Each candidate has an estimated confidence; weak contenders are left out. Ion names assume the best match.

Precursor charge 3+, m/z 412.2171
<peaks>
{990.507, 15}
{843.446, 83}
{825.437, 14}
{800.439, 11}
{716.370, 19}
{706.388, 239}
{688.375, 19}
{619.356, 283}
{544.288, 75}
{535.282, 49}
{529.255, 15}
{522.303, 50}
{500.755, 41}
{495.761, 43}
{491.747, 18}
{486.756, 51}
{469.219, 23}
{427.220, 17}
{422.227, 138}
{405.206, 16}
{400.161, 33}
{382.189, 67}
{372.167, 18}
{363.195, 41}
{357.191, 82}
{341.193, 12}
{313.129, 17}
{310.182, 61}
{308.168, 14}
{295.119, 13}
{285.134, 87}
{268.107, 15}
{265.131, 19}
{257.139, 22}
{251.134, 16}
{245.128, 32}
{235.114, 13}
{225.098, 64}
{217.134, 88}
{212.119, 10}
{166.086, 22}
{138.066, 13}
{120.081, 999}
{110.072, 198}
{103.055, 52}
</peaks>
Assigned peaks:
110.072 → imm(H)
120.081 → imm(F)
166.086 → y1+
217.134 → a2+
225.098 → int HS
245.128 → b2+
257.139 → int FH-CO
265.131 → b4++
285.134 → int FH
310.182 → y5++
341.193 → int PSR
363.195 → y9+++
372.167 → int FHS
382.189 → int PFH
422.227 → y7++
469.219 → int PFHS
486.756 → y8-H2O++
495.761 → y8++
522.303 → y4+
529.255 → b4+
535.282 → b9++
544.288 → y9++
619.356 → y5+
688.375 → y6-H2O+
706.388 → y6+
825.437 → y7-H2O+
843.446 → y7+
990.507 → y8+
Possible identities:
1. FPFHSPSRLF - secure, 99%
Modified residues: none; Elemental formula: C61H83N15O13; Theoretical neutral mass: 1233.6295 Da; Mass error: -0.0 ppm; Intensity explained: 88%; Backbone bonds with an ion: 7 of 9; Organism: Homo sapiens; Observed mass: 1233.629 Da

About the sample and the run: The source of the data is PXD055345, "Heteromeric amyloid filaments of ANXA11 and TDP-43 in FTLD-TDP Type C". Taxonomy: Homo sapiens. Recorded for this sample: material: prefrontal cortex, sarkosyl-insoluble filament extract; clinical group: FTLD-TDP type C; extract: sarkosyl-insoluble, chymotrypsin digest; fraction: 3. Digestion of the proteins employed chymotrypsin. For these measurements the instrument was Q Exactive Plus and fragmentation was done by HCD.